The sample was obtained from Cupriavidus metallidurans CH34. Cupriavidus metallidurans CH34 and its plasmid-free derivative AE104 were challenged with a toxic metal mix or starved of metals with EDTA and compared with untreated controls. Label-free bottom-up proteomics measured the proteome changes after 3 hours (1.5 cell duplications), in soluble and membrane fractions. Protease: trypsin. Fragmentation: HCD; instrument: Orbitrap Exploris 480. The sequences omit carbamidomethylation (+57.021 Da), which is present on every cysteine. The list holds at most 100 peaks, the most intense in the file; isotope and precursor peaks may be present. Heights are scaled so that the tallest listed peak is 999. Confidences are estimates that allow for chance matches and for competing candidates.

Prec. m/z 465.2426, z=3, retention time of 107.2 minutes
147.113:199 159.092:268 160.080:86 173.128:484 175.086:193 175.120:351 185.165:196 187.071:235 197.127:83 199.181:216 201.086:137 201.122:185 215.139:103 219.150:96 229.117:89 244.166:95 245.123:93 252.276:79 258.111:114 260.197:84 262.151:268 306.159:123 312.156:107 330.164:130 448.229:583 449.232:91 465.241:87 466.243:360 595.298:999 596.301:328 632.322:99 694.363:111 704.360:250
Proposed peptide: TVELGEAVFWSR (0.99)
Modifications: none
Formula: C64H96N16O19
Theoretical neutral mass: 1392.7038 Da
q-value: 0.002
From protein: Phosphoribosyl-AMP cyclohydrolase (hisI, Q1LIB3)
Organism: Cupriavidus metallidurans
Measured neutral mass: 1392.706 Da
Order taken from the database: T1-V2, L4-A7
Interpreted peaks:
- y_1, 175.120
- y_2, 262.151
- y_3, 448.229
- y_4, 595.298
- y_5, 694.363
- b_2, 201.122
- b_3, 330.164
- y_2-NH3, 245.123
- b_3-H2O, 312.156
- a_2, 173.128
- precursor³⁺, 465.241
- GE internal, 187.071
- EA internal, 201.086
- VE internal, 229.117
- immonium W, 159.092
- y_3 iso1, 449.232
- y_4 iso1, 596.301